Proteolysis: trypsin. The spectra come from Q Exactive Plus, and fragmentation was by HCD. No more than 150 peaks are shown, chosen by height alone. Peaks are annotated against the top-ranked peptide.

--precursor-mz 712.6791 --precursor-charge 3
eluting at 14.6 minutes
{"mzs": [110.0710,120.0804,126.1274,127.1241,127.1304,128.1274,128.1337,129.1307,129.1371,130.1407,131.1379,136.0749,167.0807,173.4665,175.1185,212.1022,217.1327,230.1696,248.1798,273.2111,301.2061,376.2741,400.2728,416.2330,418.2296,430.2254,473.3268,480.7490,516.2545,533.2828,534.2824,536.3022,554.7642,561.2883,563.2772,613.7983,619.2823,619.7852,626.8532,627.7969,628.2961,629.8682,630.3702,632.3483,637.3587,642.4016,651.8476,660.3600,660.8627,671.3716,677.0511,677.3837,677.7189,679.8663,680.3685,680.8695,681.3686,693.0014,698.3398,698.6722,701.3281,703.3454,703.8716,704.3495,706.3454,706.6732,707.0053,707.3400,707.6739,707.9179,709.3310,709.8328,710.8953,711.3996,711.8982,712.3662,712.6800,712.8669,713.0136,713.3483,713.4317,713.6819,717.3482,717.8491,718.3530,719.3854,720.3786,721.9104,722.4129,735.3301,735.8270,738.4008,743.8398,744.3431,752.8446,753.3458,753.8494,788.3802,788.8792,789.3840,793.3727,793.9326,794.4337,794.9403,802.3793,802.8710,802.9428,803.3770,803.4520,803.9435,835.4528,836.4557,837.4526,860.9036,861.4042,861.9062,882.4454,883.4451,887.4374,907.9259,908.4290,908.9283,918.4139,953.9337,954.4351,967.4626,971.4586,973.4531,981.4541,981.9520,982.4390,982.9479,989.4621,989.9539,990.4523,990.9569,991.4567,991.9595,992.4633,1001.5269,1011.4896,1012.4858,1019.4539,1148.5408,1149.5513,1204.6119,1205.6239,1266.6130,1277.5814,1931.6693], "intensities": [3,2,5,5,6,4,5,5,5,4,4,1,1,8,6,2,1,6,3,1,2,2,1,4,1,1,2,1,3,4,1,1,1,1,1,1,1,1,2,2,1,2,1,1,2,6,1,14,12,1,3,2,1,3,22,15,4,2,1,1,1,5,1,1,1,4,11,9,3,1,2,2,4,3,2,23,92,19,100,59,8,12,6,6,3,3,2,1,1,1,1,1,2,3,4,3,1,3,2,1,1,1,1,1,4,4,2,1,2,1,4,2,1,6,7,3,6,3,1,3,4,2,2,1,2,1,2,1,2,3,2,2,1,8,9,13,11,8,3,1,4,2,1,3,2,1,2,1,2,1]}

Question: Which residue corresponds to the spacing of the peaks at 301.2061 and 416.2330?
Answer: The spacing comes out at 115.0269. That corresponds to aspartate (D), residue mass 115.0269.

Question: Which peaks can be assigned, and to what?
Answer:
  175.1185 y1+
  533.2828 y4+
  632.3483 y5+
  719.3854 y6+
  882.4454 y7+
  1011.4896 y8+
  1148.5408 y9+
  1277.5814 y10+
  717.3482 y11++
  860.9036 y14++
  918.4139 y15++
  301.2061 b1+
  416.2330 b2+
  703.3454 b5+
  430.2254 b6++
  563.2772 b8++
  627.7969 b9++
  709.3310 b10++
  752.8446 b11++
  802.3793 b12++
  907.9259 b14++
  981.4541 b15++
  516.2545 y4-NH3+
  971.4586 b7-NH3+
  554.7642 b8-NH3++
  619.2823 b9-NH3++
  743.8398 b11-H2O++
  793.3727 b12-H2O++
  273.2111 a1+
  706.6732 parent-H2O+++
  707.0053 parent-NH3+++
  712.6800 parent+++
  110.0710 imm H
  120.0804 imm F
  136.0749 imm Y
  230.1696 intact tag
  126.1274 tag reporter
  127.1241 tag reporter
  127.1304 tag reporter
  128.1274 tag reporter
  128.1337 tag reporter
  129.1307 tag reporter
  129.1371 tag reporter
  130.1407 tag reporter
  131.1379 tag reporter
  534.2824 y4+ iso1
  619.7852 b9-NH3++ iso1
  628.2961 b9++ iso1
  704.3495 b5+ iso1
  707.3400 parent-NH3+++ iso1
  707.6739 parent-NH3+++ iso2
  709.8328 b10++ iso1
  713.0136 parent+++ iso1
  713.3483 parent+++ iso2
  713.6819 parent+++ iso3
  717.8491 y11++ iso1
  718.3530 y11++ iso2
  744.3431 b11-H2O++ iso1
  753.3458 b11++ iso1
  753.8494 b11++ iso2
  861.4042 y14++ iso1
  861.9062 y14++ iso2
  883.4451 y7+ iso1
  908.4290 b14++ iso1
  908.9283 b14++ iso2
  981.9520 b15++ iso1
  1012.4858 y8+ iso1
  1149.5513 y9+ iso1

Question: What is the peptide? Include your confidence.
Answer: (+229.16)-ADTADREHEYSVPNFR
How sure: 99%

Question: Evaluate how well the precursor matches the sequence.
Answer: By calculation the m/z is 712.6818, which means an error of -3.7 ppm.

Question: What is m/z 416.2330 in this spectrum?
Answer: The annotation at m/z 416.2330 is b2+, which stands for the first 2 residues (AD), charge 1+.